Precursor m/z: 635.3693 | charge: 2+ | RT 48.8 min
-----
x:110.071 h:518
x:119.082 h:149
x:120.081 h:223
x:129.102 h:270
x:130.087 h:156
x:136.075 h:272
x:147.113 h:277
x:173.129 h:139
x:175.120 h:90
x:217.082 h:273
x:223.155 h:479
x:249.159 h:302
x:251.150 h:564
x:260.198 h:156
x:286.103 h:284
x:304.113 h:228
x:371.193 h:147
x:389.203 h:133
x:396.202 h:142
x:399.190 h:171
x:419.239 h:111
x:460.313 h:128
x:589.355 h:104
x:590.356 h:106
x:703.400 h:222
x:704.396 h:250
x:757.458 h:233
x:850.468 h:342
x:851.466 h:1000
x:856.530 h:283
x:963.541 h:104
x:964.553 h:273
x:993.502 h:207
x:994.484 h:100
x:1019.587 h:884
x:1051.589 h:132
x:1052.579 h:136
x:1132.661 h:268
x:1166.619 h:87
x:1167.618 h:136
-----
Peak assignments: 175.120 y_1 | 757.458 y_7 | 856.530 y_8 | 1019.587 y_9 | 1132.661 y_10 | 251.150 b_2 | 396.202 b_3-H2O | 223.155 a_2 | 110.071 H immonium | 136.075 Y immonium
Best match: HLYVAVGELLR, confident
Modified residues: none | Formula: C59H96N16O15 | Calculated monoisotopic mass: 1268.7241 Da | Mass error: -0.0 ppm | Bond coverage: 5 of 10 | From protein: General transcription factor IIH subunit 1 (GTF2H1, P32780) | Organism: Homo sapiens | Residues the ladder does not order: A5-L10

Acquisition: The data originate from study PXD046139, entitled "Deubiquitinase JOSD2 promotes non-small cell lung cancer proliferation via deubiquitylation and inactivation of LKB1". Biological source: Homo sapiens. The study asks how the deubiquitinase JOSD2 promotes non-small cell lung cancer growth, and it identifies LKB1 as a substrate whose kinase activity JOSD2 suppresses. 293FT/293T cells expressing JOSD2-HA or JOSD2-SBP (or vector); NP40/RIPA lysis; HA-bead or streptavidin pull-down; on-bead trypsin digestion; LC-MS/MS on a Q Exactive Plus. Digest: trypsin. Peptides were fragmented with HCD and the spectra were recorded on Q Exactive Plus.